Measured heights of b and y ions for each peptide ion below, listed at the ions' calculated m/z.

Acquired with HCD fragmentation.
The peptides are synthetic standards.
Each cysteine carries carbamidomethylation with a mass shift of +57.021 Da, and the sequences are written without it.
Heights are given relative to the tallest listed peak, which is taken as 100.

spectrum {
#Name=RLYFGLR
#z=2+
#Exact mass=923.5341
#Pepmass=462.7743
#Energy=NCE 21
m/z (Th) & RelativeIntensity (%) & label \\
175.119 & 93.5 & y1 \\
270.192 & 9.8 & b2 \\
345.224 & 8.2 & y3 \\
433.256 & 49.5 & b3 \\
637.346 & 26.8 & b5 \\
655.356 & 11.6 & y5 \\
750.430 & 100.0 & b6 \\
768.440 & 50.1 & y6 \\
}

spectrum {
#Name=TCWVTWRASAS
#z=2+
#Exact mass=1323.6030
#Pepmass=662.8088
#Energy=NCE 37
m/z (Th) & RelativeIntensity (%) & label \\
106.050 & 3.3 & y1 \\
262.086 & 100.0 & b2 \\
448.165 & 15.3 & b3 \\
491.257 & 17.3 & y5 \\
677.337 & 29.1 & y6 \\
778.384 & 96.9 & y7 \\
877.453 & 82.1 & y8 \\
1063.532 & 92.1 & y9 \\
}

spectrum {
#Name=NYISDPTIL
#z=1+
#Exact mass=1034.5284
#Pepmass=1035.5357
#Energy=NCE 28
m/z (Th) & RelativeIntensity (%) & label \\
245.186 & 14.6 & y2 \\
278.114 & 54.4 & b2 \\
391.198 & 62.6 & b3 \\
443.286 & 100.0 & y4 \\
478.230 & 9.9 & b4 \\
558.313 & 7.4 & y5 \\
593.257 & 18.2 & b5 \\
645.345 & 4.6 & y6 \\
791.357 & 18.5 & b7 \\
904.441 & 24.7 & b8 \\
}